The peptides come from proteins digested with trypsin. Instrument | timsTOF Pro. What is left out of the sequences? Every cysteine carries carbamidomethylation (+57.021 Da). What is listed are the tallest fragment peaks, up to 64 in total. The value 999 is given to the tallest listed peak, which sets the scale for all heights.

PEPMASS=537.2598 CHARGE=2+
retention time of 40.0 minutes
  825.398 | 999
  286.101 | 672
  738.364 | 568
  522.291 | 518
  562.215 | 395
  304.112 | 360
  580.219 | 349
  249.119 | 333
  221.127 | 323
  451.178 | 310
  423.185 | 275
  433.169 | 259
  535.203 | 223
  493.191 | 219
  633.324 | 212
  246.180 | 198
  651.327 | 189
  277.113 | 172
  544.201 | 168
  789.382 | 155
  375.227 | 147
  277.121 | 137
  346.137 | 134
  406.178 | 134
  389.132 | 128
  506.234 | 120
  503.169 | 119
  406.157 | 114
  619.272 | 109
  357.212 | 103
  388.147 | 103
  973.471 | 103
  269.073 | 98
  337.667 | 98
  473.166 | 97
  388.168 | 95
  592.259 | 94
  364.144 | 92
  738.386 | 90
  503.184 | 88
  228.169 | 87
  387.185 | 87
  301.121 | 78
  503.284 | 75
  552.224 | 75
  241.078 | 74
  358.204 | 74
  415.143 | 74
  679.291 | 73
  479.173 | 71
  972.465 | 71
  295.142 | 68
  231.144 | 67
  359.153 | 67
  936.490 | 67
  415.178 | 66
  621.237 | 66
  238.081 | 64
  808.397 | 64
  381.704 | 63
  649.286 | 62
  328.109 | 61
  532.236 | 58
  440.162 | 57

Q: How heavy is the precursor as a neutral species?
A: With 1.00728 as the proton mass, (m/z − 1.00728) × 2 = 1072.505 Da.

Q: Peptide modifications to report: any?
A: No reportable modification.

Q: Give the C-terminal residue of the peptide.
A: Lysine (K).

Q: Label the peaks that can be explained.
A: {"a2": 221.13, "y2-H2O": 228.17, "y2": 246.18, "b2": 249.12, "internal SSE-H2O": 286.10, "internal SSE": 304.11, "y3-H2O": 357.21, "y3": 375.23, "internal EFE-H2O": 388.15, "internal EFE": 406.16, "b4": 423.19, "internal FSSE": 451.18, "internal SEFE": 493.19, "y4": 522.29, "b5": 552.22, "y5-H2O": 633.32, "y5": 651.33, "y6": 738.36, "y7": 825.40, "y8": 972.47}

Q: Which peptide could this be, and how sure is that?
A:
1. TFSSEFEVK - 0.99

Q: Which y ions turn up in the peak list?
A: y2, y3, y4, y5, y6, y7 and y8.

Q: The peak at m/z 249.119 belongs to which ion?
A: m/z 249.119 is identified as b2, representing the first 2 residues (TF), charge 1+.

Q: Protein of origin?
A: Complement C3 (c3, P98093, Oncorhynchus mykiss), residues 207 to 215 (other genes whose proteins hold it: 4).

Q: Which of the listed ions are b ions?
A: b2, b4 and b5.